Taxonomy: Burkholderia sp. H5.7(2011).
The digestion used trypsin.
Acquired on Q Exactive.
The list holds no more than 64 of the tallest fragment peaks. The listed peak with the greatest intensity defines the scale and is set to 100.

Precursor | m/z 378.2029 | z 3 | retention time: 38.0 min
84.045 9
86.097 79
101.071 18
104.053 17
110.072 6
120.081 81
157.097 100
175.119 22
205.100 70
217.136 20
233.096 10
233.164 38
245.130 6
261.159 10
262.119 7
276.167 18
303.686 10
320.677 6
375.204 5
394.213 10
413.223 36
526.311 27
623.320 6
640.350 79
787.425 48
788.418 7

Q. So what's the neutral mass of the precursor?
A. 1131.587 Da [(m/z − 1.00728) × 3].

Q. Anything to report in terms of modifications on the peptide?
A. No, none to report.

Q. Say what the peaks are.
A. y1 +R 175.119 | y2 +T 276.167 | y3 +H 413.223 | y4 +I 526.311 | y5 +N 640.350 | y5++ 320.677 | y6 +F 787.425 | y6++ 394.213 | b2 +TM 233.096 | y5-NH3 623.320 | a2 205.100 | internal ML-CO 217.136 | internal LF-CO 233.164 | internal ML 245.130 | internal LF 261.159 | internal FN 262.119 | internal LFN 375.204 | immonium L/I 86.097 | immonium M 104.053 | immonium H 110.072 | immonium F 120.081

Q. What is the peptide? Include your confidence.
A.
1. TMLFNIHTR (very high)

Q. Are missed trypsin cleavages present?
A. There are none.

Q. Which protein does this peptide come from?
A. Glycerol kinase (glpK, A0A0J5XDW6, Burkholderia cepacia), residues 189 to 197.